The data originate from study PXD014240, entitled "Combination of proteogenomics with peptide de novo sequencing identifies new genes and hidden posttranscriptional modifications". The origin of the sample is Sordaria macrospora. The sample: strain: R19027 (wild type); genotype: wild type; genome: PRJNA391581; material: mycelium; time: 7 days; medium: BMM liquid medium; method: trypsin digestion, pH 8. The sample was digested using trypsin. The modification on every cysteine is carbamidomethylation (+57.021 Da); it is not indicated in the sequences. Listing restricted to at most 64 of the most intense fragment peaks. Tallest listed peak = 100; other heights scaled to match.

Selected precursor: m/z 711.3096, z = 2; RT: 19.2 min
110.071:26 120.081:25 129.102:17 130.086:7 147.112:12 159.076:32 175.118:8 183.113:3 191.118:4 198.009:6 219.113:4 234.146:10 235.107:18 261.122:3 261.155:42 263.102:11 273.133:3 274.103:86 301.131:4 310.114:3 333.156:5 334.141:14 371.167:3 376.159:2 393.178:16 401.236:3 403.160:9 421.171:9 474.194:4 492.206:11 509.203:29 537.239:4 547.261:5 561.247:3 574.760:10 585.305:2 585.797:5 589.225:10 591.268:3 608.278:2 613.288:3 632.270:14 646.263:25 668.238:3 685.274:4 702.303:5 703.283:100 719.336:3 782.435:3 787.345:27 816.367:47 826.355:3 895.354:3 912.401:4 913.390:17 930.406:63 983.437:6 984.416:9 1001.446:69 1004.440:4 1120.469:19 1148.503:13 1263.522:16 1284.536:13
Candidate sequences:
1. SADFANLGHDCSK, 99%
Theoretical neutral mass: 1420.6041 Da; Explained intensity: 80%; From protein: Ribulose-phosphate 3-epimerase (SMACR_00452, A0A8S8ZUJ6); Position in protein: 13-25; Stretches of unproven order: S1-A2, D10-C11
Peaks accounted for: immonium H 110.071, immonium F 120.081, y1-H2O 129.102, y1-NH3 130.086, y1 147.112, b2 159.076, int FA-CO 191.118, int FA 219.113, y2 234.146, int DF-CO 235.107, int DF 263.102, b3 274.103, int GHD 310.114, int FAN 333.156, int ADF 334.141, y3-H2O 376.159, a4 393.178, b4-H2O 403.160, b4 421.171, b5-H2O 474.194, b5 492.206, y4 509.203, y10++ 574.760, b6-NH3 589.225, y11++ 632.270, y5 646.263, y6-H2O 685.274, precursor-H2O++ 702.303, y6 703.283, b7 719.336, y7 816.367, y8-H2O 912.401, y8-NH3 913.390, y8 930.406, y9-H2O 983.437, y9-NH3 984.416, y9 1001.446, y10 1148.503